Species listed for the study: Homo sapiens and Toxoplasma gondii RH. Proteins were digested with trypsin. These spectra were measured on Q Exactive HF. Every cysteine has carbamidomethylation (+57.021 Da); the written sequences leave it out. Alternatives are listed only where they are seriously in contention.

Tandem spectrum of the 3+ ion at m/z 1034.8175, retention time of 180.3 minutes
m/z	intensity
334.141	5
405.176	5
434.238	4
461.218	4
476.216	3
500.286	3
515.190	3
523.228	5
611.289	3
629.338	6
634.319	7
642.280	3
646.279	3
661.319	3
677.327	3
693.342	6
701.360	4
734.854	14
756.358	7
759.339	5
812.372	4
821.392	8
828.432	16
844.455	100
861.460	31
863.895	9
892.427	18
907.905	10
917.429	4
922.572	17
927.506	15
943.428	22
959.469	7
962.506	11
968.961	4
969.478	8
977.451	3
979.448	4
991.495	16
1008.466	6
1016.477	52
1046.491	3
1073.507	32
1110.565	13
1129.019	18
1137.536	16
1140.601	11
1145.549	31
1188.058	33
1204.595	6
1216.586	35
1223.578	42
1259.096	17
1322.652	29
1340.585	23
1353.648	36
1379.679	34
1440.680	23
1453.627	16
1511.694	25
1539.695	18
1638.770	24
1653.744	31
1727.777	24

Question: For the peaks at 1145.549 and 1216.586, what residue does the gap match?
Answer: Measured gap 71.037 versus residue mass 71.037: a match to alanine (A).

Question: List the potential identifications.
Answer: YSTAYAATQLFASSEASHAEGDPLAEASTR, probability 99%

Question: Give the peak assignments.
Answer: 844.455 is y8, 1223.578 is y24(2+), 1353.648 is y13, 1216.586 is y12, 1188.058 is y23(2+), 1073.507 is y21(2+), 1145.549 is y11, 1511.694 is y15, 1727.777 is y17, 1440.680 is y14, 943.428 is y19(2+), 1129.019 is y22-NH3(2+), 1259.096 is y25(2+), 1137.536 is y22(2+), 907.905 is y18(2+), 959.469 is y9, 634.319 is y6, 756.358 is y15(2+), 1008.466 is y20-NH3(2+), 334.141 is b3-H2O, 405.176 is b4-H2O, 979.448 is b19(2+), 434.238 is y4, 812.372 is y16-NH3(2+), 677.327 is y13(2+)

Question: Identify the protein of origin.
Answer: Cysteine desulfurase/selenocysteine lyase family PLP dependent transferase superfamily protein (TGVEG_300350, A0A125YJ19, Toxoplasma gondii), residues 188 to 217; number of other genes with the same peptide: 1.

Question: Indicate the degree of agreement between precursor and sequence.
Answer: Error +3.0 ppm vs. calculated m/z 1034.8144.